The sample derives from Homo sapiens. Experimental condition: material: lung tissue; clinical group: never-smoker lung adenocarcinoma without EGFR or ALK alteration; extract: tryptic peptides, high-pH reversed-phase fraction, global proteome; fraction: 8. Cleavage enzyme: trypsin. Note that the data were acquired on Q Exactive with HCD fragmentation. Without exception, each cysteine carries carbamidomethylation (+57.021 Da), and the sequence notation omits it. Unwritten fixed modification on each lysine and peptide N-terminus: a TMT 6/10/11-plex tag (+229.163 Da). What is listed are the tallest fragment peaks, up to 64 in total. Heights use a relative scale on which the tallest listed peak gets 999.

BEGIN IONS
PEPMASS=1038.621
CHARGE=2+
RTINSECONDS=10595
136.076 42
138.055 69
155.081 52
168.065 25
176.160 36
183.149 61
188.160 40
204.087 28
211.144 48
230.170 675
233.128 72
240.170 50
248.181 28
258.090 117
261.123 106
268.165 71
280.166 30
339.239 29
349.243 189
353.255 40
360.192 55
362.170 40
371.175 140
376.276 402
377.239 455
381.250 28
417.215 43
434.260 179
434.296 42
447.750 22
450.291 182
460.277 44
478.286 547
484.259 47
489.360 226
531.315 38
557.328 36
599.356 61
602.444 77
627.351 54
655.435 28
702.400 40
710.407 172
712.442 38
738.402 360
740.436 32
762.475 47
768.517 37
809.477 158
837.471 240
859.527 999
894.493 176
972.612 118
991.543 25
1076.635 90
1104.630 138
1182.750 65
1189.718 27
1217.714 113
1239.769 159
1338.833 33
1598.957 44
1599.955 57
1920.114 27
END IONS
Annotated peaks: 376.276 (y1), 489.360 (y2), 602.444 (y3), 762.475 (y4), 859.527 (y5), 972.612 (y6), 1182.750 (y8), 1239.769 (y9), 1338.833 (y10), 1598.957 (y12), 377.239 (b1), 478.286 (b2), 738.402 (b4), 837.471 (b5), 894.493 (b6), 991.543 (b7), 1104.630 (b8), 1217.714 (b9), 460.277 (b2-H2O), 557.328 (b3-H2O), 349.243 (a1), 450.291 (a2), 710.407 (a4), 809.477 (a5), 1076.635 (a8), 1189.718 (a9), 155.081 (int. GP), 183.149 (int. PI-CO), 211.144 (int. PI), 233.128 (int. PY-CO), 258.090 (int. PC), 261.123 (int. PY), 268.165 (int. GPI), 360.192 (int. PYV), 362.170 (int. TPY), 371.175 (int. IPC), 381.250 (int. GPII), 417.215 (int. PYVG), 484.259 (int. IIPC), 627.351 (int. PYVGPI), 136.076 (imm(Y)), 230.170 (whole tag), 1599.955 (y12 isotope)
Interpretation: FTPYVGPIIPCILK (99%)
Modified residues: only the fixed ones | Chemical formula: C95[13C]8H164N18[15N]2O22S | Monoisotopic mass: 2075.2259 Da | Explained intensity: 88% | Backbone bonds with an ion: 12 of 13 | Protein: Stalled ribosome sensor GCN1 (GCN1, Q92616) | Location: 1771-1784 | Protein's organism: Homo sapiens | Order not shown by the fragments: P3-Y4